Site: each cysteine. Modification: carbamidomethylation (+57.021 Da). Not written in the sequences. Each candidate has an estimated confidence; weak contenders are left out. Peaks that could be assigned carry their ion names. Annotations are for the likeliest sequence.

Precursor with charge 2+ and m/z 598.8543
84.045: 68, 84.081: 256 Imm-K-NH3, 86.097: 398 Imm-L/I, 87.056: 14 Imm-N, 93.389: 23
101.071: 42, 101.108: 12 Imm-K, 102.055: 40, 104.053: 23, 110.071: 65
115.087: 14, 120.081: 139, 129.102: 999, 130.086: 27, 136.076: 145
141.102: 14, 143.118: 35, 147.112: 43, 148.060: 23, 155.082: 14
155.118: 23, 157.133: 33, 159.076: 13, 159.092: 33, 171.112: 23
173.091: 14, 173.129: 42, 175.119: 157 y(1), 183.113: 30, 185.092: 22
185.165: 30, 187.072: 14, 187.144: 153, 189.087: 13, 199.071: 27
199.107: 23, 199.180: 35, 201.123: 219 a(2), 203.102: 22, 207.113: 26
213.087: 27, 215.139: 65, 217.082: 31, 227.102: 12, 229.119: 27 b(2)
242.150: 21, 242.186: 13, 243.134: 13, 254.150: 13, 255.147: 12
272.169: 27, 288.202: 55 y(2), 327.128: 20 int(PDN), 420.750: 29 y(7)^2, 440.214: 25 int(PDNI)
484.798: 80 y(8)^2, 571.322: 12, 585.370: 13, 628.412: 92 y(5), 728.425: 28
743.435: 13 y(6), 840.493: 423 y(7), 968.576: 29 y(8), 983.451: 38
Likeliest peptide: DIKPDNIILR (high)
PTMs: none | Bond coverage: 6 of 9 | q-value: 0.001 | Measured neutral mass: 1195.694 Da

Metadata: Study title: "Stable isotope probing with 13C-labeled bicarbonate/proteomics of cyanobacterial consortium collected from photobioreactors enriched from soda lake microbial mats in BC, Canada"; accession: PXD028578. Cell pellets lysed in SDT buffer with bead beating and heating; FASP tryptic digestion; nanoLC on 50 cm PepMap C18 column, 260 min gradient, Q Exactive Plus Orbitrap; 13C/12C of peptides by Calis-p. Recorded for this sample: organism: cyanobacterial consortium (Candidatus Phormidium alkaliphilum with heterotrophic bacteria); material: cell pellet; treatment: 13C-bicarbonate (2% 13C); setting: stirred photobioreactor, 16:8 h light:dark. Proteins were cut into peptides with trypsin. Fragmentation mode: HCD.